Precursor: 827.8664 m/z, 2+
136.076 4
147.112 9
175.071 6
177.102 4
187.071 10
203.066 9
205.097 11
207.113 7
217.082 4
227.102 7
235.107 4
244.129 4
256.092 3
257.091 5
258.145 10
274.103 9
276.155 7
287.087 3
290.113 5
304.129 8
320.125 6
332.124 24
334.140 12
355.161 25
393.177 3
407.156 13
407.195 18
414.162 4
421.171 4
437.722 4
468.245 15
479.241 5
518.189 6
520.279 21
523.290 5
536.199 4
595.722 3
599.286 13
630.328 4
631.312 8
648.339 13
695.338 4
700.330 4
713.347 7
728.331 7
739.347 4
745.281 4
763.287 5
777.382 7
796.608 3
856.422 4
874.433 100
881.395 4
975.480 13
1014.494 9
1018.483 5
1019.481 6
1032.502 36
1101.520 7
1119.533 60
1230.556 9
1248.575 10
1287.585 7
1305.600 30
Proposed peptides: {"DSFGESGTPEQLMEK": 0.99}
Modified residues: none
Molecular formula: C69H107N17O28S
Monoisotopic mass: 1653.7192 Da
Error: -0.6 ppm
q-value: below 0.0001
Source protein: Transketolase, central region (Fjoh_0049, A5FNX8)
Observed mass: 1653.718 Da
Labelled peaks:
147.112  y1+
276.155  y2+
407.195  y3+
520.279  y4+
648.339  y5+
777.382  y6+
874.433  y7+
437.722  y7++
975.480  y8+
1032.502  y9+
1119.533  y10+
1248.575  y11+
1305.600  y12+
203.066  b2+
407.156  b4+
536.199  b5+
258.145  y2-H2O+
630.328  y5-H2O+
631.312  y5-NH3+
856.422  y7-H2O+
479.241  y8-H2O++
1014.494  y9-H2O+
1101.520  y10-H2O+
1230.556  y11-H2O+
1287.585  y12-H2O+
332.124  b3-H2O+
518.189  b5-H2O+
763.287  b8-H2O+
175.071  a2+
177.102  int(FG-CO)
187.071  int(GE)
205.097  int(FG)
207.113  int(SF-CO)
217.082  int(ES)
227.102  int(PE)
235.107  int(SF)
256.092  int(GES-H2O)
274.103  int(GES)
334.140  int(FGE)
355.161  int(PEQ)
421.171  int(SFGE)
468.245  int(PEQL)
599.286  int(PEQLM)
728.331  int(PEQLME)

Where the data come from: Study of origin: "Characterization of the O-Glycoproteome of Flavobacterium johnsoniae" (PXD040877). Biological source: Flavobacterium johnsoniae UW101. Sample details: strain: UW101; extract: SDS-PAGE gel bands, trypsin digest. Proteolytic enzyme: trypsin. Which instrument? Orbitrap Fusion Lumos.